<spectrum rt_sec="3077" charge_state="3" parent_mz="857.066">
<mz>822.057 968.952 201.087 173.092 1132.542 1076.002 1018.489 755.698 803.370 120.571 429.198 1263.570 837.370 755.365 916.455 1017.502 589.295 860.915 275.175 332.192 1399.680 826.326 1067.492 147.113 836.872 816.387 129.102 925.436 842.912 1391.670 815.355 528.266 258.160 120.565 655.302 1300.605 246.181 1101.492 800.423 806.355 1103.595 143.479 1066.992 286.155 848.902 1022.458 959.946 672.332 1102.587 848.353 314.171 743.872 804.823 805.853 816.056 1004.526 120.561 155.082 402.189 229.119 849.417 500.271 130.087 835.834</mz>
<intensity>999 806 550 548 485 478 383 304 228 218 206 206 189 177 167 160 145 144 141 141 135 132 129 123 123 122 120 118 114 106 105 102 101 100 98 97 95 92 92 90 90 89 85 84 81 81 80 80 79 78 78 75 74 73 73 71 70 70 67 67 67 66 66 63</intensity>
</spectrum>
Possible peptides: no confident match
Neutral mass: 2568.176 Da

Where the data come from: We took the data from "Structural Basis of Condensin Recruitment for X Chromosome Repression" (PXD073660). The sample was obtained from Caenorhabditis elegans. Sample conditions: treatment: BS3 cross-linking; dose: 0.5 mM BS3; extract: in-gel trypsin digest of cross-linked bands. Digestion: trypsin. Instrument used: Orbitrap Ascend.